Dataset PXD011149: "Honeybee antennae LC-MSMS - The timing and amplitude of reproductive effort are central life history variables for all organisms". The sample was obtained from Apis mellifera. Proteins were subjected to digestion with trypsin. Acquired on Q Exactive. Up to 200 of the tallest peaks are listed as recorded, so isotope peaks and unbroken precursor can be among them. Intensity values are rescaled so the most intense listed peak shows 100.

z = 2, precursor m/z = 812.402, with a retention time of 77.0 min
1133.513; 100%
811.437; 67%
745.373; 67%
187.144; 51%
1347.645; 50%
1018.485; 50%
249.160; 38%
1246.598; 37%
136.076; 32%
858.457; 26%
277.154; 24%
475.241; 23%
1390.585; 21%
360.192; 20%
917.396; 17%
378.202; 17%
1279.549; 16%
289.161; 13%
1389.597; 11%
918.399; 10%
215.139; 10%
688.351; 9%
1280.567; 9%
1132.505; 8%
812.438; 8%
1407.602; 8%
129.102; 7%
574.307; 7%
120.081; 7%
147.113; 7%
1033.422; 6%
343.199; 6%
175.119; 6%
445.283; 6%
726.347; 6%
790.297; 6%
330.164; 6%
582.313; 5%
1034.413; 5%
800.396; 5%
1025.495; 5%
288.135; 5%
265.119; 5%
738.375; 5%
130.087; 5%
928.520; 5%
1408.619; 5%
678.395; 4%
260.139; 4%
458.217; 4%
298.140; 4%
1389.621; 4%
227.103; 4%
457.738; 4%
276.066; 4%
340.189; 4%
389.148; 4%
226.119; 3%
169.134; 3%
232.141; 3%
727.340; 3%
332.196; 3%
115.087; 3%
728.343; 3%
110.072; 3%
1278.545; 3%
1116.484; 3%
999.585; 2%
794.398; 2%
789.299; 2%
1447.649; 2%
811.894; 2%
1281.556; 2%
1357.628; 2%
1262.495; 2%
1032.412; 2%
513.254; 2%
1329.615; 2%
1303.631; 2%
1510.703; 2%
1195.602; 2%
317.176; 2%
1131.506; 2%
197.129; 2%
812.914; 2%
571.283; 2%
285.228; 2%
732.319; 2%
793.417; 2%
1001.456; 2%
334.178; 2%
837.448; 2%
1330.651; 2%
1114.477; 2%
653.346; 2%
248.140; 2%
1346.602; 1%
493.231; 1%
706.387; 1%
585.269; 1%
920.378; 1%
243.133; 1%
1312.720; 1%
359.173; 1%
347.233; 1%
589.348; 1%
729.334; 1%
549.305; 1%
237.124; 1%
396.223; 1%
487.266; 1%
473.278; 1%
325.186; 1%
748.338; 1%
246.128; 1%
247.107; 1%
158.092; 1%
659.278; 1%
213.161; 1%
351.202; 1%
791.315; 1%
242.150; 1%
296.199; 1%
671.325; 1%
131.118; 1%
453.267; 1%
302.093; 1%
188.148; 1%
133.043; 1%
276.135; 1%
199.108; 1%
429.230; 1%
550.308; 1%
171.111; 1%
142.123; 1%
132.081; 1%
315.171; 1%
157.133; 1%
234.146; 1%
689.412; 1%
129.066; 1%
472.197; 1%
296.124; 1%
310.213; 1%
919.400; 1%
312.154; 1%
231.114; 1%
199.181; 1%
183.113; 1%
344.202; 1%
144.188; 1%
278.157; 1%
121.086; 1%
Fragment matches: 175.12 = y1; 232.14 = y2; 289.16 = y3; 475.24 = y4; 574.31 = y5; 688.35 = y6; 745.37 = y7; 858.46 = y8; 1018.49 = y9; 1133.51 = y10; 1246.60 = y11; 1347.65 = y12; 1510.70 = y13; 277.15 = b2; 378.20 = b3; 158.09 = y1-NH3; 458.22 = y4-NH3; 671.33 = y6-NH3; 1001.46 = y9-NH3; 1116.48 = y10-NH3; 360.19 = b3-H2O; 473.28 = b4-H2O; 748.34 = b6-H2O; 249.16 = a2; 171.11 = int LG; 187.14 = int TI-CO; 197.13 = int TI-H2O; 215.14 = int TI; 237.12 = int YT-CO; 247.11 = int YT-H2O; 265.12 = int YT; 276.07 = int DC(cam); 312.15 = int TID-H2O; 330.16 = int TID; 389.15 = int IDC(cam); 493.23 = int YTID; 133.04 = immonium C(cam); 136.08 = immonium Y; 188.15 = int TI-CO iso1; 278.16 = b2 iso1
Best candidate: LYTIDC(cam)LGNVWGGR
Est. probability: 0.99
Chemical formula: C72H110N20O21S
Monoisotopic mass: 1622.7875 Da
Cleavages seen: 13 of 13
Protein match: Bleomycin hydrolase (724901, A0A7M7FXU1)
Residues: 285-298
Protein's organism: Apis mellifera
Neutral mass: 1622.789 Da
Stretches of unproven order: none
Probably co-isolated: TWAKPTDPQVAIEAPEILEISK (3+), giving 147.11 = y1; 234.15 = y2; 288.14 = b2; 359.17 = b3; 487.27 = b4; 800.40 = b7; 1195.60 = b11